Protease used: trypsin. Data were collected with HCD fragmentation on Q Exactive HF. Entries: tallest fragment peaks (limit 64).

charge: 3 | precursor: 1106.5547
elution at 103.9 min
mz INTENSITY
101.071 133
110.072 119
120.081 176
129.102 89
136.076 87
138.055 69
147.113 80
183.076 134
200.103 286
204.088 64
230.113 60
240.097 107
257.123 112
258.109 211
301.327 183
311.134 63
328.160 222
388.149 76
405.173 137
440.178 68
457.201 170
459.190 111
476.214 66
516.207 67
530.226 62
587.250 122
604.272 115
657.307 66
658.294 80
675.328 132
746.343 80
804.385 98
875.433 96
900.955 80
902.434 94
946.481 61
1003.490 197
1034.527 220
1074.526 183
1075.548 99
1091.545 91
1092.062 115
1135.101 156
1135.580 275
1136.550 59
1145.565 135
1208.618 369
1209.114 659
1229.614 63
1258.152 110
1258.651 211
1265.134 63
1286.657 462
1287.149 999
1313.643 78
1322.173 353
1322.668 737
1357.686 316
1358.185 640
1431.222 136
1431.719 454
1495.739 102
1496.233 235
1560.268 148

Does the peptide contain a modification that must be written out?
The answer is no.

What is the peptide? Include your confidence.
1. AQQEFAAGVFSNPAVRTAAANAAAGAAENAFRAP - 99%

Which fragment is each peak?
804.385	y7
875.433	y8
946.481	y9
1003.490	y10
1074.526	y11
1145.565	y12
900.955	y19 2+
1034.527	y22 2+
1091.545	y23 2+
1208.618	y25 2+
1258.152	y26 2+
1286.657	y27 2+
1357.686	y29 2+
1431.222	y30 2+
1495.739	y31 2+
200.103	b2
328.160	b3
457.201	b4
604.272	b5
746.343	b7
902.434	b9
1136.550	b11
183.076	b2-NH3
311.134	b3-NH3
440.178	b4-NH3
587.250	b5-NH3
657.307	b6-H2O
230.113	int. QE-CO
240.097	int. QE-H2O
257.123	int. QQ
258.109	int. QE
405.173	int. QEF
476.214	int. QEFA
101.071	imm(Q)
120.081	imm(F)
1209.114	y25 2+ iso1
1258.651	y26 2+ iso1
1287.149	y27 2+ iso1
1358.185	y29 2+ iso1
1496.233	y31 2+ iso1

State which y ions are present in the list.
y7, y8, y9, y10, y11, y12, y19, y22, y23, y25, y26, y27, y29, y30 and y31.